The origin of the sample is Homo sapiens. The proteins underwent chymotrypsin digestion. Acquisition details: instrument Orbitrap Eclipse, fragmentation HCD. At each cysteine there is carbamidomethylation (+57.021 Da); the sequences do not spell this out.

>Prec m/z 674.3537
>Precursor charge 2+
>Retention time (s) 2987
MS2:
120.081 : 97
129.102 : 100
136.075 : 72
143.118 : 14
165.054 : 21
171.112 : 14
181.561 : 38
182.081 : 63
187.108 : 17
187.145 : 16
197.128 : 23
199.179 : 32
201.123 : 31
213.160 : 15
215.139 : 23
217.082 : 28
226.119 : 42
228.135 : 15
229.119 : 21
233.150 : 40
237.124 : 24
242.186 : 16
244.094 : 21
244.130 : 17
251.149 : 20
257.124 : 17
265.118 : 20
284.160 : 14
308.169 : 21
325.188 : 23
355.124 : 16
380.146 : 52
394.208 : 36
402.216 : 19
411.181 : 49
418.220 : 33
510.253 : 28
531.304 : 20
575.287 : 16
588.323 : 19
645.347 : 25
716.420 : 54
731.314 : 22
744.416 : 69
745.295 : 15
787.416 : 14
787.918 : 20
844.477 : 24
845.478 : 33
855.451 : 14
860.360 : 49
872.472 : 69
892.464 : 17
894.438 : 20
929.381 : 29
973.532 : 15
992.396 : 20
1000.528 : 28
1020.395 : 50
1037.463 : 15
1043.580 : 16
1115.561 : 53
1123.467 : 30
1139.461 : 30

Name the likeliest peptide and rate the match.
FNRIGGVQQDTI [99%]

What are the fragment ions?
- immonium F, 120.081
- y2-H2O+, 215.139
- internal-IGG, 228.135
- y2+, 233.150
- b3+, 418.220
- b4+, 531.304
- b5+, 588.323
- b6+, 645.347
- a7+, 716.420
- b7+, 744.416
- a8+, 844.477
- b8-NH3+, 855.451
- b8+, 872.472
- b9+, 1000.528
- b10+, 1115.561

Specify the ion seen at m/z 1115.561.
Assignment for m/z 1115.561: b10+, i.e. the first 10 residues (FNRIGGVQQD), charge 1+.

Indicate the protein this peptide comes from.
Prohibitin-2 (PHB2, Q99623), residues 52 to 63.